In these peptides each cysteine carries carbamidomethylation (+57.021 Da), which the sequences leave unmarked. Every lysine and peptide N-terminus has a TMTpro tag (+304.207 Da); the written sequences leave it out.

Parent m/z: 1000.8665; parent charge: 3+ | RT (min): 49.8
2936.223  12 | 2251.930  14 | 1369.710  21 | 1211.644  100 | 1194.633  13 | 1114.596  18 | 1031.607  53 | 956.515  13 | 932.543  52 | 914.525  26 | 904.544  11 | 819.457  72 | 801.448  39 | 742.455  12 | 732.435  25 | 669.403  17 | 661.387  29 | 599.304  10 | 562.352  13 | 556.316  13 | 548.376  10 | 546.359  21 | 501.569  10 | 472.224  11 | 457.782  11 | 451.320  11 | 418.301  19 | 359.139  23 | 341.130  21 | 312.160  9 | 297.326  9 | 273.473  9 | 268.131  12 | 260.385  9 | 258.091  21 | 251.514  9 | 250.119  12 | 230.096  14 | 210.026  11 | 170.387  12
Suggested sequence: LQDASLVPCTLEGTPGTSAELNLGPR
Probability: 99%
Molecular formula: C122[13C]7H215N33[15N]2O44S
Theoretical neutral mass: 2999.5558 Da
Share of listed intensity explained: 77%
Cleavages seen: 13 of 25
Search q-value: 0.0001
Protein: RELT-like protein 2 (Rell2, Q8BRJ3)
Residues: 242-267
Taxon: Mus musculus
Measured neutral mass: 2999.578 Da
Order not fixed by the main ion series: P8-E12, G13-T14, G16-T17, S18-E20, N22-R26
Peaks accounted for:
m/z 556.316: y5
m/z 669.403: y6
m/z 956.515: y9
m/z 1114.596: y11
m/z 1211.644: y12
m/z 1369.710: y14
m/z 418.301: b1
m/z 546.359: b2
m/z 661.387: b3
m/z 732.435: b4
m/z 819.457: b5
m/z 932.543: b6
m/z 1031.607: b7
m/z 1194.633: y12-NH3
m/z 801.448: b5-H2O
m/z 914.525: b6-H2O
m/z 904.544: a6
m/z 230.096: int(PC-CO)
m/z 258.091: int(PC)
m/z 341.130: int(PCT-H2O)
m/z 359.139: int(PCT)
m/z 472.224: int(PCTL)

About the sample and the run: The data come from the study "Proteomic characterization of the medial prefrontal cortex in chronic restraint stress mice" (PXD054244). Organism(s): Mus musculus. Sample conditions: material: medial prefrontal cortex. Digestion was done with trypsin. Instrument of acquisition: Orbitrap Fusion Lumos.